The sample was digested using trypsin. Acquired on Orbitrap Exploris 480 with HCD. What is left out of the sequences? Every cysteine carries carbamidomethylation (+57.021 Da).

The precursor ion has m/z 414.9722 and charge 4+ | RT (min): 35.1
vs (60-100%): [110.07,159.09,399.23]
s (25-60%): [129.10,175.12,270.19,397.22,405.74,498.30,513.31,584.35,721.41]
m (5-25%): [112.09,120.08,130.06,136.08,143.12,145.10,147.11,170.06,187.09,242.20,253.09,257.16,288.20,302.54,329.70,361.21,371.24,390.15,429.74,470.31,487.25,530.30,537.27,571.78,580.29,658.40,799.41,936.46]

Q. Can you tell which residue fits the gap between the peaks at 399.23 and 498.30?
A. Taking the difference yields 99.07, in agreement with valine (V), residue mass 99.07.

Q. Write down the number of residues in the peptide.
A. Its length is 13 residues.

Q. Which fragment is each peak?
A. 175.12 y1+; 288.20 y2+; 513.31 y4+; 257.16 y4++; 584.35 y5+; 721.41 y6+; 361.21 y6++; 429.74 y7++; 487.25 y8++; 580.29 y9++; 270.19 b2+; 399.23 b3+; 498.30 b4+; 799.41 b6+; 936.46 b7+; 537.27 b8++; 571.78 y9-NH3++; 242.20 a2+; 371.24 a3+; 470.31 a4+; 253.09 internal-DH; 390.15 internal-DHH; 110.07 immonium H; 112.09 immonium R-NH3; 159.09 immonium W

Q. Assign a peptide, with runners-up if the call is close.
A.
* RIEVWDHHAPQLR (prob. 99%)

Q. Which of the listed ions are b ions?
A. b2, b3, b4, b6, b7 and b8.